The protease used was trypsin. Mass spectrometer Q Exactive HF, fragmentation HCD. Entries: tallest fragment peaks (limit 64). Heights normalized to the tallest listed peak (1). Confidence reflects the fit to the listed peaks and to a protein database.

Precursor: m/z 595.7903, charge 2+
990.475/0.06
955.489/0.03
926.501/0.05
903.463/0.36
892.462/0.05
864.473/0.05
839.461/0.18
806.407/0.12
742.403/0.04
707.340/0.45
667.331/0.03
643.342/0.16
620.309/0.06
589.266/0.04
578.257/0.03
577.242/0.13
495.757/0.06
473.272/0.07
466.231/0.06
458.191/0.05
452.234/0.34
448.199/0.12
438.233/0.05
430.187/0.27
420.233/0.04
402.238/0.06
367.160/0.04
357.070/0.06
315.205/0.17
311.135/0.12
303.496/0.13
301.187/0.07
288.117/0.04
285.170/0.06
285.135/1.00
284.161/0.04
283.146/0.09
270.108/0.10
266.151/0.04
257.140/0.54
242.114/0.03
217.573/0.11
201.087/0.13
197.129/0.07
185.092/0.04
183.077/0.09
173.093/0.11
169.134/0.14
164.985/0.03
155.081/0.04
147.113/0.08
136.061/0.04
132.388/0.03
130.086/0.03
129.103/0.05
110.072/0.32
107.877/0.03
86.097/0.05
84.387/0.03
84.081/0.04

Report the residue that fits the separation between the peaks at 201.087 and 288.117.
For a gap of 87.030, the match is serine (S), with residue mass 87.032.

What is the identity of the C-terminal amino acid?
K = lysine.

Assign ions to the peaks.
[(84.081, "imm. K-NH3"), (129.103, "y1-H2O+"), (130.086, "y1-NH3+"), (147.113, "y1+"), (173.093, "a2+"), (183.077, "b2-H2O+"), (201.087, "b2+"), (266.151, "int SPV-H2O"), (270.108, "b3-H2O+"), (284.161, "int SPV"), (288.117, "b3+"), (315.205, "y3+"), (367.160, "b4-H2O+"), (402.238, "y4+"), (420.233, "y9-CH4SO++"), (452.234, "y9++"), (466.231, "b5-H2O+"), (473.272, "y5+"), (495.757, "y10++"), (589.266, "int PVSM[Oxidation]AS"), (620.309, "y6+"), (643.342, "y7-CH4SO+"), (707.340, "y7+"), (806.407, "y8+"), (839.461, "y9-CH4SO+"), (903.463, "y9+"), (926.501, "y10-CH4SO+")]

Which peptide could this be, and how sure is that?
EASPVSM[Oxidation]ASPAK (0.99)

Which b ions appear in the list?
b2 and b3.

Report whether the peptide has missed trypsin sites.
It has none.

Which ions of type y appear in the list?
y1, y3, y4, y5, y6, y7, y8, y9 and y10.